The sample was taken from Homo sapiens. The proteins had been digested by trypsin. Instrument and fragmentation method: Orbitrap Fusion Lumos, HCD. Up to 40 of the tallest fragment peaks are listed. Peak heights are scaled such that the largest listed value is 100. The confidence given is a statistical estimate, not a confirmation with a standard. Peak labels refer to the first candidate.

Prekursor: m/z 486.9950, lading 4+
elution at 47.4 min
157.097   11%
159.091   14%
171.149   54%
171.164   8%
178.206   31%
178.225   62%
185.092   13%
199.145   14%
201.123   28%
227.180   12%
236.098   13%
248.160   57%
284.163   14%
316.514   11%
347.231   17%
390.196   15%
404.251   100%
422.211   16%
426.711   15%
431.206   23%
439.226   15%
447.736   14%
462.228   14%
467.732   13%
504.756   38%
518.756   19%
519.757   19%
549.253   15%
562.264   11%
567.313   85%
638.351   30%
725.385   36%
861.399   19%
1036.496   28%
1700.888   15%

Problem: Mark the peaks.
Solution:
b2: 157.097
imm(W): 159.091
internal PS: 185.092
internal VT: 201.123
y2: 248.160
y5^2: 284.163
y3: 347.231
y4: 404.251
b4: 422.211
b8^2: 518.756
y5: 567.313
y6: 638.351
y7: 725.385
b8: 1036.496

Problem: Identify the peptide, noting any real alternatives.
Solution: GVHQK[+114.0429]EGWPSSAYGVTK
Reliability: 0.99

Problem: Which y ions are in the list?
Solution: y2, y3, y4, y5, y6 and y7.

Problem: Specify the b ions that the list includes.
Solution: b2, b4 and b8.